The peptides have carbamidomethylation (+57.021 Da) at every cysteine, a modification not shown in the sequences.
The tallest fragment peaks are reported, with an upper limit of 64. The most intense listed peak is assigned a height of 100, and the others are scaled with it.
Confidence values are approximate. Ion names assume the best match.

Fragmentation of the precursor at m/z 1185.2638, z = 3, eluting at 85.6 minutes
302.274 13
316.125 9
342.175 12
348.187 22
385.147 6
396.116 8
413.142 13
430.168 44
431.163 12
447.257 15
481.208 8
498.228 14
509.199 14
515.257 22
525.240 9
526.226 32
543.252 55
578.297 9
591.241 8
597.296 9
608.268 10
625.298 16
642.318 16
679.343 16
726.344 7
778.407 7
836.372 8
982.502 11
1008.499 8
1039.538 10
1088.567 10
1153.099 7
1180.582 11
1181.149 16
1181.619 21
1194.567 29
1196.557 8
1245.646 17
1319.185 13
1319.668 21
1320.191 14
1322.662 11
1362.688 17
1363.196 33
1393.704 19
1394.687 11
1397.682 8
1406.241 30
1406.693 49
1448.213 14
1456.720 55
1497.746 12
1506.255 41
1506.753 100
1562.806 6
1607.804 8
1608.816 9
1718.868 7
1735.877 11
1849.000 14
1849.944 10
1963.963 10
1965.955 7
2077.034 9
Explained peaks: 348.187 y3 +NSK | 447.257 y4 +V | 578.297 y5 +M | 679.343 y6 +T | 778.407 y7 +V | 1008.499 y9 +TE | 1194.567 y11 +GE | 1322.662 y12 +K | 1393.704 y13 +A | 1607.804 y15 +TL | 1735.877 y16 +Q | 1849.000 y17 +I | 1963.963 y18 +D | 982.502 y18 2+ | 1088.567 y20 2+ +VI | 1245.646 y23 2+ +EGQ | 1319.185 y24 2+ +F | 1362.688 y25 2+ +S | 1456.720 y27 2+ +TS | 1506.255 y28 2+ +V | 1562.806 y29 2+ +I | 316.125 b3 +SNN | 430.168 b4 +N | 543.252 b5 +I | 642.318 b6 +V | 1718.868 y16-NH3 | 1397.682 y26-NH3 2+ | 1448.213 y27-NH3 2+ | 1497.746 y28-NH3 2+ | 413.142 b4-NH3 | 525.240 b5-H2O | 526.226 b5-NH3 | 625.298 b6-NH3 | 726.344 b7-NH3 | 515.257 a5 | 342.175 internal NNI | 1363.196 y25 2+ iso1 | 1506.753 y28 2+ iso1 | 1608.816 y15 iso1
Proposed sequence: SNNNIVTSSFEGQVIDIQTLAKGETEVTMVNSK (very high, 99%)
Molecular formula: C150H249N41O56S
Calculated mass: 3552.7618 Da
Mass error: +2.2 ppm
Explained intensity: 70%
Backbone bonds with an ion: 21 of 32
Species: Ectocarpus siliculosus
Precursor neutral mass: 3552.770 Da

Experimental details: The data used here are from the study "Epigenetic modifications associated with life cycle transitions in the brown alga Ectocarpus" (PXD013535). Species: Ectocarpus siliculosus. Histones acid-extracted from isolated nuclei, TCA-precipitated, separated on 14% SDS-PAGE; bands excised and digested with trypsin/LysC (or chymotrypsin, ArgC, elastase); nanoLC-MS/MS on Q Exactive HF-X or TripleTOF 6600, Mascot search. The sample: strain: Ec32; material: histones from isolated nuclei; extract: acid-extracted histones, SDS-PAGE gel band, protease digest. The peptides come from proteins digested with trypsin. Tandem mass spectra were obtained on Q Exactive HF-X by means of HCD fragmentation.